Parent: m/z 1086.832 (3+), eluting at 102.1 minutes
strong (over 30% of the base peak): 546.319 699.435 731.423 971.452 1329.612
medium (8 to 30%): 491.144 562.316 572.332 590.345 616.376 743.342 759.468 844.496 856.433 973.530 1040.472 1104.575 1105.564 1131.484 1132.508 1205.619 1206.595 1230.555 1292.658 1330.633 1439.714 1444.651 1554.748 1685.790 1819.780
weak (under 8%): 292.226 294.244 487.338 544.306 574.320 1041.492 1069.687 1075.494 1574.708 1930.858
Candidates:
1. [-17.0265]-QFNRDVLDC[+57.0215]VVDEMDFSTMELDEALRK 0.99
Mods: cyclisation to pyroglutamate on the N-terminus and carbamidomethylation on C9; Chemical formula: C138H216N36O49S3; Calculated monoisotopic mass: 3257.4679 Da; Backbone bonds with an ion: 17 of 26; From protein: IQ motif and SEC7 domain-containing protein 1 (IQSEC1, Q6DN90); Order taken from the database: Q1-V6, L21-D22, A24-K27
Identified fragments:
487.338 → y4
491.144 → internal DEMD
616.376 → y5
743.342 → b6
844.496 → y7
856.433 → b7
971.452 → b8
973.530 → y8
1104.575 → y9
1131.484 → b9
1205.619 → y10
1230.555 → b10
1292.658 → y11
1329.612 → b11
1439.714 → y12
1444.651 → b12
1554.748 → y13
1685.790 → y14
1819.780 → b15

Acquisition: The sample was taken from Homo sapiens. Experimental condition: strain: U2OS; treatment: untreated; time: 0 h; extract: His10-SUMO-2 conjugate purification (denaturing). Peptides were generated by digestion with trypsin. Fragmentation mode: HCD.